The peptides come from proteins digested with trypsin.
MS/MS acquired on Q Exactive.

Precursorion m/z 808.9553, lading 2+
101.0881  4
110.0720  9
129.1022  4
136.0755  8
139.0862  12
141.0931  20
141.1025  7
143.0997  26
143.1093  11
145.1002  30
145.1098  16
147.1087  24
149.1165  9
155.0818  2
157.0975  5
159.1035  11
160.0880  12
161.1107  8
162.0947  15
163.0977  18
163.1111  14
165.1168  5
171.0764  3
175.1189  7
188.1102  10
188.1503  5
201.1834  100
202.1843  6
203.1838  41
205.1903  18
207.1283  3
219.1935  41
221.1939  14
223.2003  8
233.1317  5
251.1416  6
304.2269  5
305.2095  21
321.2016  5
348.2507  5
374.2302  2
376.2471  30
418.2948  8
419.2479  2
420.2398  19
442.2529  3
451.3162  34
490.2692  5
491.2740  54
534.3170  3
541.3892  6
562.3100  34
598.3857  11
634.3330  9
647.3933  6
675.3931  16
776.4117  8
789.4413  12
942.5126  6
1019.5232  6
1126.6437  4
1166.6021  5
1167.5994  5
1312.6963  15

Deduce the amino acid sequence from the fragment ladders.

Taking the precursor at m/z 808.9553 with its charge of 2+, we get a neutral mass of 1615.896 Da.

y ladder, read from the C-terminal end, beginning with water plus a proton (19.018):
y1 451.3162: +432.2984 = K(+304.21)
y2 598.3857: +147.0695 = F
y 942.5126: +344.1269 = a gap of unknown composition
y 1126.6437: +184.1311 = a mass that would fit A + L/I
Final y -> MH+: 490.26 = a mass that would fit A + D, or E + G, after taking off the terminal +304.21

From a start of one proton (1.007), the b ions read from the N-terminal end:
b1 376.2471: +375.2398 = A with the terminal +304.21
b2 491.2740: +115.0269 = D
b3 562.3100: +71.0360 = A
b4 675.3931: +113.0831 = L/I
b5 789.4413: +114.0482 = N
b7 1019.5232: +230.0819 = a mass that would fit E + T
b8 1166.6021: +147.0789 = F
Interval from the last b ion to the full peptide (MH+ less H2O): 432.29 = K(+304.21)

Partial sequence: (+304.21)-ADALN[230.0819 Da]FK(+304.21). Each L may be isoleucine.

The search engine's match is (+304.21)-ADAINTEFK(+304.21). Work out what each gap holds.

The gap of 230.0819 is TE, calculated 230.090.
The peptide's calculated mass is 1615.903 Da.

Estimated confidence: near certain
Labelled peaks: 305.2095 intact tag | 348.2507 a1+ | 376.2471 b1+ | 451.3162 y1+ | 491.2740 b2+ | 534.3170 a3+ | 562.3100 b3+ | 598.3857 y2+ | 675.3931 b4+ | 789.4413 b5+ | 942.5126 y5+ | 1019.5232 b7+ | 1126.6437 y7+ | 1166.6021 b8+ | 1167.5994 b8+ isotope